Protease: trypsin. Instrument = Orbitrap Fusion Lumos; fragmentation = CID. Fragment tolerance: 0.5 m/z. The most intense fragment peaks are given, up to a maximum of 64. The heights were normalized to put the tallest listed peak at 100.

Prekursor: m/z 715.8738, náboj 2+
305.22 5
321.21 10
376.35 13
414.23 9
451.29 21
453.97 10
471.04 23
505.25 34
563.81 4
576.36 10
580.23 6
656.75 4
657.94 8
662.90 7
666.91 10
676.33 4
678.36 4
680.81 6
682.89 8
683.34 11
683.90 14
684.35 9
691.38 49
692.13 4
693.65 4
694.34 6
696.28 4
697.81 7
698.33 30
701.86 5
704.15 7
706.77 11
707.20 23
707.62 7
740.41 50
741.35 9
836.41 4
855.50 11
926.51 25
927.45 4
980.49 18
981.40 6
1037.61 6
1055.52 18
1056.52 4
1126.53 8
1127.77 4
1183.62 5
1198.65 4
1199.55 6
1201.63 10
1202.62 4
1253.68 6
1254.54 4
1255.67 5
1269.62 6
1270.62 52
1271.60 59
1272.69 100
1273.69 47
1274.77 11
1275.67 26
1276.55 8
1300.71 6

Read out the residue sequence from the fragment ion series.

Converting the precursor at m/z 715.8738 (2+) to neutral mass gives 1429.733 Da.

y series, C-terminal residue first, counted from water plus a proton (19.018):
y1 451.29: +432.27 = K(+304.21)
y3 740.41: +289.12 = a gap that fits C(+57.02) + E (order open)
y4 855.50: +115.09 = D
y5 926.51: +71.01 = A
y6 1055.52: +129.01 = E
Gap between the last y ion and the whole peptide (MH+): 375.22 = A with the terminal +304.21

b-ion series, N-terminus onward, starting at 1.007 (a proton):
b1 376.35: +375.34 = A with the terminal +304.21
b2 505.25: +128.90 = E
b3 576.36: +71.11 = A
b4 691.38: +115.02 = D
b6 980.49: +289.11 = a gap that fits C(+57.02) + E (order open)
MH+ less water exceeds the last b ion by 432.24, corresponding to K(+304.21)

So far the sequence reads [+304.2071]-AEAD<289.11>K[+304.2071], with masses in place of the unread parts.

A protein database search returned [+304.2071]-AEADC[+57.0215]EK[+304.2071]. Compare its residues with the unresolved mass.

The gap of 289.11 is C[+57.0215]E, calculated 289.073.
Peptide mass: 1429.737 Da (calculated).

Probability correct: 0.99
Peak identities: 376.35 = b1, 451.29 = y1, 505.25 = b2, 576.36 = b3, 691.38 = b4, 707.20 = parent-H2O++, 740.41 = y3, 741.35 = y3 isotope, 855.50 = y4, 926.51 = y5, 927.45 = y5 isotope, 980.49 = b6, 981.40 = b6 isotope, 1037.61 = y6-H2O, 1055.52 = y6, 1056.52 = y6 isotope